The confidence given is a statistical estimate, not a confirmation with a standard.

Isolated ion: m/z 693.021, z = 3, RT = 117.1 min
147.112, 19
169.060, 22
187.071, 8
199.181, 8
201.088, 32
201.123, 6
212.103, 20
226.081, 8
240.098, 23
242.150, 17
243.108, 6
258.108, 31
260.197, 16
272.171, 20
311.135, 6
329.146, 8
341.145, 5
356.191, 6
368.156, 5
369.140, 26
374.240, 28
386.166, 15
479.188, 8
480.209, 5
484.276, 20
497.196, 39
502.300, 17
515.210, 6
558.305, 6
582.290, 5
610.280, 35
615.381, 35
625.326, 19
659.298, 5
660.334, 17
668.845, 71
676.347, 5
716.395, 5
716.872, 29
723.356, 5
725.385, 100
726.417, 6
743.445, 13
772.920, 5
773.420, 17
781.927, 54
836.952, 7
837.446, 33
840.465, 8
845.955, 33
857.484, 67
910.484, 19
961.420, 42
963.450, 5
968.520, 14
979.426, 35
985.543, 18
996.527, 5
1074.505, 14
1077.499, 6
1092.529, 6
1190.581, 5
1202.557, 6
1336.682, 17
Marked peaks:
725.39: y(12)^2+
668.85: y(11)^2+
857.48: y(7)
781.93: y(13)^2+
961.42: b(9)-18
497.20: b(5)-18
615.38: y(5)
979.43: b(9)
610.28: b(6)-18
845.96: y(14)^2+
837.45: y(14)-17^2+
201.09: internal AE
258.11: b(3)
716.87: y(12)-17^2+
374.24: y(3)
369.14: b(4)-18
240.10: b(3)-18
169.06: b(2)-18
484.28: internal EQII
910.48: y(15)^2+
147.11: y(1)
625.33: y(10)^2+
985.54: y(8)
660.33: y(11)-17^2+
1336.68: y(11)
502.30: y(4)
242.15: internal QI
773.42: y(13)-17^2+
260.20: y(2)
386.17: internal GAEQ
1074.51: b(10)-18
968.52: y(8)-17
743.45: y(6)
187.07: b(2)
329.15: internal AEQ
840.47: y(7)-17
836.95: y(14)-18^2+
1202.56: b(11)-18
1092.53: b(10)
311.14: internal AEQ-18
243.11: internal QN
356.19: internal IQN
515.21: b(5)
726.42: y(6)-17
201.12: internal IS
772.92: y(13)-18^2+
723.36: b(7)-18
480.21: internal SE[Cation:Na]IQ
ID: EGAEQIISEIQNQLQNLK and a sodium ion in place of a proton (+21.982 Da), position not fixed by the fragments
P(correct): 90%
Protein match: Transition state regulatory protein AbrB (abrB, P08874) | Organism: Bacillus subtilis | Neutral mass: 2076.041 Da

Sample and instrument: Species in the dataset: Escherichia coli and Bacillus subtilis subsp. subtilis 6051-HGW. Experimental condition: strain: ATCC 6051; material: cells; medium: Bacillus minimal medium with glucose; treatment: glucose-2-13C labeling; dose: 0% 13C2 glucose (natural abundance). Enzyme: trypsin. The instrument was Q Exactive Plus, and the fragmentation method was HCD.